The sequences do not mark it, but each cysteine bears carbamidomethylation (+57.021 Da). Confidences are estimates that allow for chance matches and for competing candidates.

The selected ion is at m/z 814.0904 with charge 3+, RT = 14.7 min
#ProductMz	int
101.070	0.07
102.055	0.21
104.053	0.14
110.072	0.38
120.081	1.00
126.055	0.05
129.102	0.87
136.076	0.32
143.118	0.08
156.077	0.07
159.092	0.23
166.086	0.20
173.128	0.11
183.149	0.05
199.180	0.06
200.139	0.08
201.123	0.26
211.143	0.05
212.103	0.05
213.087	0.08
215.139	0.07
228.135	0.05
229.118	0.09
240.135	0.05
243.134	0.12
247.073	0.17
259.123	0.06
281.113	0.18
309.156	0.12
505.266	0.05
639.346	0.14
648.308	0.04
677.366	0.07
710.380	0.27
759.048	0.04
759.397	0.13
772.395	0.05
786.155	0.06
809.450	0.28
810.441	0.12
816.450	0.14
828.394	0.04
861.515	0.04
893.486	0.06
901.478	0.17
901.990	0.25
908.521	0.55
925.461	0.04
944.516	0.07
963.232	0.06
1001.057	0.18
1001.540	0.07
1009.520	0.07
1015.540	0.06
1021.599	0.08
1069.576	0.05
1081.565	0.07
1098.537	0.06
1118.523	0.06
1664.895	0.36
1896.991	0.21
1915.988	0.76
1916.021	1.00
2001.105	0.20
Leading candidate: DLLRPDVVLETAWRHNIMDF - 0.99
Formula: C110H170N30O31S; Calculated mass: 2439.2369 Da; Matched intensity: 54%; Bond coverage: 11 of 19; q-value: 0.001; Precursor neutral mass: 2439.249 Da; Stretches of unproven order: D1-L2, L3-D6, E10-A12, W13-R14, I17-M18
Interpreted peaks: imm E (102.055), imm M (104.053), imm H (110.072), imm F (120.081), imm W (159.092), y1 (166.086), internal NI-CO (200.139), a2 (201.123), internal PD (213.087), internal LE-CO (215.139), internal NI (228.135), b2 (229.118), internal LE (243.134), internal MD (247.073), y2 (281.113), b6 (710.380), b7 (809.450), b15++ (901.478), b8 (908.521), b9 (1021.599), y8 (1118.523), b14 (1664.895), b16 (1916.021)

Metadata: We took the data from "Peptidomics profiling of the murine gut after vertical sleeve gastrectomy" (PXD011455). The sample analysed here came from Mus musculus. Recorded for this sample: extract: 80% acetonitrile supernatant, HLB solid phase extraction, reduced and alkylated peptides. Prep note: protease digestion skipped. Instrument used: Q Exactive.